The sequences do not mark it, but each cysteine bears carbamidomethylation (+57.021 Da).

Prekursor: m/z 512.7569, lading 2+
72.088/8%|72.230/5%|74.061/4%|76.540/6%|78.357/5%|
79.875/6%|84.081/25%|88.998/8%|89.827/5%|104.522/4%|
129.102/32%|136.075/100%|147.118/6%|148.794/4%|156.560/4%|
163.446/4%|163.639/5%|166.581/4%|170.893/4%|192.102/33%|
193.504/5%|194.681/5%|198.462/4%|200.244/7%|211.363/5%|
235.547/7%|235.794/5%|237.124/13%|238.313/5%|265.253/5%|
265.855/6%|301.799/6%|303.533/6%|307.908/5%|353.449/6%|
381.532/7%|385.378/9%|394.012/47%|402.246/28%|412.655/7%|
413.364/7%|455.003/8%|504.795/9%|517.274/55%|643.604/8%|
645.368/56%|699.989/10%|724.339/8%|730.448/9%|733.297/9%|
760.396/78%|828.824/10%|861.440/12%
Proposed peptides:
- YTDKDNIR [99%]
Modified residues: none
Molecular formula: C43H69N13O16
Calculated monoisotopic mass: 1023.4985 Da
Precursor mass error: +0.7 ppm
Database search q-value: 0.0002
Measured neutral mass: 1023.499 Da
Residues the ladder does not order: N6-R8
Labelled peaks: 402.246 is y3, 517.274 is y4, 645.368 is y5, 760.396 is y6, 861.440 is y7, 237.124 is a2, 74.061 is imm. T, 84.081 is imm. K-NH3, 136.075 is imm. Y

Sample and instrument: Species sampled: Schistosoma mansoni. Sample details: material: esophageal fragment; time: adult, 45 days after mouse infection. Enzyme used for proteolysis: trypsin.